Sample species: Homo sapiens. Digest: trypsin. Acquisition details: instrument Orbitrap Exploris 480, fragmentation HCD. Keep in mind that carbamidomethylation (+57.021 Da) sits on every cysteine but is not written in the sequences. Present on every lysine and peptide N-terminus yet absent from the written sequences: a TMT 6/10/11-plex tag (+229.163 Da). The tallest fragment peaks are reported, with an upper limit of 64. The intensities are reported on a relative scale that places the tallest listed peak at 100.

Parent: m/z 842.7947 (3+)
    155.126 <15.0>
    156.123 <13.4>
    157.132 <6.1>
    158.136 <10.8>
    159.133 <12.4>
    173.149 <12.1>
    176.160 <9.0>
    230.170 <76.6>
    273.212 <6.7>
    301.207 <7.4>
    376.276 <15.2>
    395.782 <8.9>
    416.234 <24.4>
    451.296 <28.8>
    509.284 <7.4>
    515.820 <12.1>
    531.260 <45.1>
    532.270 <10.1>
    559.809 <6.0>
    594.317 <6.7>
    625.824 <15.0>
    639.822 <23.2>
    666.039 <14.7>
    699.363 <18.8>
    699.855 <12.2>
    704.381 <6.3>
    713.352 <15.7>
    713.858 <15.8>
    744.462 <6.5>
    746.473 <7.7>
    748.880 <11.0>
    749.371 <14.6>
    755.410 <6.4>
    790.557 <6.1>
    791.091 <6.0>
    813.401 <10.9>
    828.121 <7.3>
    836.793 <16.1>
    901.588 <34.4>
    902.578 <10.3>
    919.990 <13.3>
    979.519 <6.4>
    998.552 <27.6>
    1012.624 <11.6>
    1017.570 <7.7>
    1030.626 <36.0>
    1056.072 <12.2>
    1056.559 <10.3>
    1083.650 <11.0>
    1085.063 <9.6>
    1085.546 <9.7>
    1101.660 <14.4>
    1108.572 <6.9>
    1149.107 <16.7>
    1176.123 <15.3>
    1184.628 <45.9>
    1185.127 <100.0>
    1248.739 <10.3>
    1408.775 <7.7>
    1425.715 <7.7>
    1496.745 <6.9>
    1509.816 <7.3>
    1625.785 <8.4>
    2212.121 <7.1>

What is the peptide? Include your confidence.
1. ADDKETCFAEE[Dehydrated]GKK (0.90)

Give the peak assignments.
tag ion 230.170, a1 273.212, b1 301.207, y1 376.276, y3²⁺ 395.782, b2 416.234, y4²⁺ 451.296, b5²⁺ 509.284, y5²⁺ 515.820, b3 531.260, b6²⁺ 559.809, b7²⁺ 639.822, y11³⁺ 666.039, y12³⁺ 704.381, b8²⁺ 713.352, b8²⁺+i 713.858, b9²⁺ 748.880, y9²⁺ 755.410, y3 790.557, b10²⁺ 813.401, prec-H2O³⁺ 836.793, y4 901.588, y11²⁺ 998.552, y5-H2O 1012.624, b5 1017.570, y5 1030.626, y12²⁺ 1056.072, y6-H2O 1083.650, y6 1101.660, y7 1248.739, y8 1408.775, b8 1425.715, b9 1496.745, y9 1509.816, b10 1625.785